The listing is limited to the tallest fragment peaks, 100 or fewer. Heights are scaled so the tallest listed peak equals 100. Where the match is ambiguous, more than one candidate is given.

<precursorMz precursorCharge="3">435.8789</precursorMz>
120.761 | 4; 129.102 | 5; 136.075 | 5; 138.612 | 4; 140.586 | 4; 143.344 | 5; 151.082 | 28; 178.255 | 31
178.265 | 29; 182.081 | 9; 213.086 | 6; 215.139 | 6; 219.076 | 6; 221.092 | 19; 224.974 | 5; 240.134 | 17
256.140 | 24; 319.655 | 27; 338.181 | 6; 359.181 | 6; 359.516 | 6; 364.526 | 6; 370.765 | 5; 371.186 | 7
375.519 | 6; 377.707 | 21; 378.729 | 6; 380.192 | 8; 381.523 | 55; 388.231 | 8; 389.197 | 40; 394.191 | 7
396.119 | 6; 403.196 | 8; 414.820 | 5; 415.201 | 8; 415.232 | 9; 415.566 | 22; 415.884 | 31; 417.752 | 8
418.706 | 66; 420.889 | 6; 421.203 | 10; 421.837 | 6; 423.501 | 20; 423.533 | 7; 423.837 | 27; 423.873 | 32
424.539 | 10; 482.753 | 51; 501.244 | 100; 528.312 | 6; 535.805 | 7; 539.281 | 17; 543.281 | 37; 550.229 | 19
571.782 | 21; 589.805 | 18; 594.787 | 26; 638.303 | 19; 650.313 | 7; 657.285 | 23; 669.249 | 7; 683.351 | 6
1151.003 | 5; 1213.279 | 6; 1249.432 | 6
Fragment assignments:
y1 182.081
y2 338.181
y3 501.244
y4 638.303
y4++ 319.655
y6++ 418.706
y7++ 482.753
b2 213.086
b7++ 403.196
b6-H2O 650.313
b7-H2O++ 394.191
imm Y 136.075
Rank 1: [Gln->pyro-Glu]-QTEKPTHYRY (99%)
Formula: C59H84N16O18
Monoisotopic mass: 1304.6150 Da
Share of listed intensity explained: 29%
Cleavages seen: 7 of 9
Protein match: Putative E3 ubiquitin-protein ligase UNKL (UNKL, Q9H9P5)
Measured neutral mass: 1304.615 Da

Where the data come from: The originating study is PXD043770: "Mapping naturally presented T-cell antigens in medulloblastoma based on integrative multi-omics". Sample origin: Homo sapiens. Sample conditions: material: brain tumor tissue; clinical group: medulloblastoma; extract: HLA class I immunoprecipitation (W6/32). The peptides under study were measured in the absence of a protease digestion step. Instrument: Orbitrap Fusion Lumos (fragmentation by CID).